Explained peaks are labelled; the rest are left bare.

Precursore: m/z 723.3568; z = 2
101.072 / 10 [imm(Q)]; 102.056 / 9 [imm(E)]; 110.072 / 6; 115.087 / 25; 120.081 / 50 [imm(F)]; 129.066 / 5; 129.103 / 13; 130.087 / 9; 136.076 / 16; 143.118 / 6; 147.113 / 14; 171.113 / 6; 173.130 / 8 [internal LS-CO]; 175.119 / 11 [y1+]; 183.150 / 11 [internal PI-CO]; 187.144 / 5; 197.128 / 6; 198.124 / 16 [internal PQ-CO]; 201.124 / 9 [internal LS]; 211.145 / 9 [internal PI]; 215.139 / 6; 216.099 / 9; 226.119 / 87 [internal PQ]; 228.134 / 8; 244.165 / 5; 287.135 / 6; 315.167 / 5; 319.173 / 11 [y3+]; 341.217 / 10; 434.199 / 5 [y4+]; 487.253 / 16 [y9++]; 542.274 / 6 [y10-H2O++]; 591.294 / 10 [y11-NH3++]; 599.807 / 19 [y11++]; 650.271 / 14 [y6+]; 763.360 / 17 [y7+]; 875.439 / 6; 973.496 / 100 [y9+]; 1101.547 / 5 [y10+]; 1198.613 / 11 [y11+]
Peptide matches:
- (carb)-GFPQPILSEDGSR (confident)
Modified residues: carbamylation on the N-terminus | Molecular formula: C62H96N18O22 | Calculated monoisotopic mass: 1444.6947 Da | Bonds covered: 8 of 12 | Observed mass: 1444.699 Da

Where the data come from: Biological source: Homo sapiens. Recorded for this sample: material: cell line; strain: IGROV1CP. Cleavage enzyme: trypsin. Fragmentation was carried out by HCD.